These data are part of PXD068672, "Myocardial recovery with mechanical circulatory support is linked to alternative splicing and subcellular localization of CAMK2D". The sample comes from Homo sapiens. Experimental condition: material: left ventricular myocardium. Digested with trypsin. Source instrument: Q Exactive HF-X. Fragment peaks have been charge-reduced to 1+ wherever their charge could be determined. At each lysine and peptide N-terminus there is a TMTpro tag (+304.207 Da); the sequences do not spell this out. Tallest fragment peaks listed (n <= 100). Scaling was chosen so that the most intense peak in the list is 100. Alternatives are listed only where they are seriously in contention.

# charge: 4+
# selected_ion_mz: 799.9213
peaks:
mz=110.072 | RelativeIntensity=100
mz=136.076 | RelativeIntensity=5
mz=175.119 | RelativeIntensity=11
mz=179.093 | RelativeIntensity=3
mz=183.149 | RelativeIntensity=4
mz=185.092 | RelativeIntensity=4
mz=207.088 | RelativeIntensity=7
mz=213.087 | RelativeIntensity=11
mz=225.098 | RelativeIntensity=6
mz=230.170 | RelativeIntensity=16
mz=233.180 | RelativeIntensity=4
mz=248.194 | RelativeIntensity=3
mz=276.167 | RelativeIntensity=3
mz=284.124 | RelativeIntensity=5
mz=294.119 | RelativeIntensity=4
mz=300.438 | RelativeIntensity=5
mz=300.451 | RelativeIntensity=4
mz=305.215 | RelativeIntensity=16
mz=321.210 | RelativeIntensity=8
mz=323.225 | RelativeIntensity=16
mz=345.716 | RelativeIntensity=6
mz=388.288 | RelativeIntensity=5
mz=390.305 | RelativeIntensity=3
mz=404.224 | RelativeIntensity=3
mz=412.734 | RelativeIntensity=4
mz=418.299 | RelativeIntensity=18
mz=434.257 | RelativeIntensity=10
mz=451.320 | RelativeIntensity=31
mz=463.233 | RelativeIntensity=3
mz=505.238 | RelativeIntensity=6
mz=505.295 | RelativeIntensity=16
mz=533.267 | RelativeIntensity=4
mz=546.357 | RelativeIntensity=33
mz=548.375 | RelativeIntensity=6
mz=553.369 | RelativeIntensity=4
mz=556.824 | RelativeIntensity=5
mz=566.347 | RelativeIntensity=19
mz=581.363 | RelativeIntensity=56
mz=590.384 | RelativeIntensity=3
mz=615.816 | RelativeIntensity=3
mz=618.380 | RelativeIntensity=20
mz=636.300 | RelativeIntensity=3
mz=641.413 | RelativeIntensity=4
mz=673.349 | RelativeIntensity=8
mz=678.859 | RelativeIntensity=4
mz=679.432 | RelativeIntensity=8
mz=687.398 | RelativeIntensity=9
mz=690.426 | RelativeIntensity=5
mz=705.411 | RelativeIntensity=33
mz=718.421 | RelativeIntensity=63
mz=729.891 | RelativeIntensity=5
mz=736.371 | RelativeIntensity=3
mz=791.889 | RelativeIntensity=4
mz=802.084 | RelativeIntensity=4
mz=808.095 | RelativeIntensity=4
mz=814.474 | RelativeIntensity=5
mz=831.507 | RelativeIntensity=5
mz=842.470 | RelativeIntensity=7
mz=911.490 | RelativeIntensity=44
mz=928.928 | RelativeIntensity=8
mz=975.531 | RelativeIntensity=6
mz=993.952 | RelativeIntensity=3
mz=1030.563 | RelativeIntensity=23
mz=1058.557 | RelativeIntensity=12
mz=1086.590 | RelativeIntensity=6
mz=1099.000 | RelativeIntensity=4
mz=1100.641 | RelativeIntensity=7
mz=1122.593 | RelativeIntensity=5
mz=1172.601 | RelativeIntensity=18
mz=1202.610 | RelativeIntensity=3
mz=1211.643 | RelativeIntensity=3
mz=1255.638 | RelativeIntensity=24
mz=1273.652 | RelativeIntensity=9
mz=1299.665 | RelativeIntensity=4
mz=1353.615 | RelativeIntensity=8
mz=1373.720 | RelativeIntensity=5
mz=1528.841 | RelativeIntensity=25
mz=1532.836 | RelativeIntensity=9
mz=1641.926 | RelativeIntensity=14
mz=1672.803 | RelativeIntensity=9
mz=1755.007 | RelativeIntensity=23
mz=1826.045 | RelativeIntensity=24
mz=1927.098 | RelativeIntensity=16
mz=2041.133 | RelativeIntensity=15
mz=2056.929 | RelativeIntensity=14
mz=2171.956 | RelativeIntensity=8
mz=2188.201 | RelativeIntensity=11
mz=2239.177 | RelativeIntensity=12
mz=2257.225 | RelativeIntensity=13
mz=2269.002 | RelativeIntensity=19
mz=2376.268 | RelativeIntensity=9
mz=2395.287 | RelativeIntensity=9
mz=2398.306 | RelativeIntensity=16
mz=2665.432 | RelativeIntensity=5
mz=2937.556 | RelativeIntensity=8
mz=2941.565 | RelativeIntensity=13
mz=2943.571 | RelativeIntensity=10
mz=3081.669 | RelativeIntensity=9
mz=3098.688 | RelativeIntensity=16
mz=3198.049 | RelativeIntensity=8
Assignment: EALSHS(ph)FNTAIIPRPEGNAQLDK
Chance of being right: 95%
PTMs: phosphorylation on S6
Chemical formula: C125[13C]14H225N34[15N]4O45P
Precursor mass error: -0.4 ppm
Backbone bonds with an ion: 15 of 22
Protein's organism: Homo sapiens
Neutral mass: 3195.656 Da
Annotated peaks: 110.07 imm. H; 207.09 internal-SH-H2O; 225.10 internal-SH; 284.12 internal-PEG; 305.22 intact tag; 412.73 b5-H2O^2+; 434.26 b1; 451.32 y1; 505.24 b6^2+; 505.30 b2; 566.35 y2; 590.38 a3; 618.38 b3; 679.43 y3; 687.40 b4-H2O; 705.41 b4; 814.47 a5; 842.47 b5; 911.49 b6-H3PO4; 1058.56 b7-H3PO4; 1172.60 b8-H3PO4; 1273.65 b9-H3PO4; 1353.62 b9-H2O; 1528.84 y11; 1641.93 y12; 1755.01 y13; 1826.05 y14; 1927.10 y15; 2041.13 y16; 2188.20 y17; 2257.23 y18-H3PO4; 2665.43 y22-H3PO4